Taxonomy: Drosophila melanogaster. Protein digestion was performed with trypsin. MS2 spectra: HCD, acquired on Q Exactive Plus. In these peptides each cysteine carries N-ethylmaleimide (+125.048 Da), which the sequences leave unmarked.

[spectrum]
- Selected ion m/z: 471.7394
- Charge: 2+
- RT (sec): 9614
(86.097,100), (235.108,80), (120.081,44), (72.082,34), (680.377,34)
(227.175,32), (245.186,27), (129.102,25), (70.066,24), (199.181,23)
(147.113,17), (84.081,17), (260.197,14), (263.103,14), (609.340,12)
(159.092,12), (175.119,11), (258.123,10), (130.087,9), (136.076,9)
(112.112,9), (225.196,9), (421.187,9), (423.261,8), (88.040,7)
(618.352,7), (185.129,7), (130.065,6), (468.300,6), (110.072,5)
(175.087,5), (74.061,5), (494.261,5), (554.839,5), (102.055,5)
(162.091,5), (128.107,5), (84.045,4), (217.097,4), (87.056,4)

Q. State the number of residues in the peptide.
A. A total of 7 residues.

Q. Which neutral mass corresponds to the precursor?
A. 941.464 Da; that is (m/z − 1.00728) times 2.

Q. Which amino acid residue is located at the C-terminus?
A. Lysine, written K.

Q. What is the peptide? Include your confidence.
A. DFAWYLK
How sure: 99%

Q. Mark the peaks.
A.
y1: 147.113
y2: 260.197
y3: 423.261
y4: 609.340
y5: 680.377
b2: 263.103
y1-H2O: 129.102
y1-NH3: 130.087
a1: 88.040
a2: 235.108
int. AW: 258.123
int. AWY: 421.187
imm(K-NH3): 84.081
imm(L/I): 86.097
imm(F): 120.081
imm(Y): 136.076
imm(W): 159.092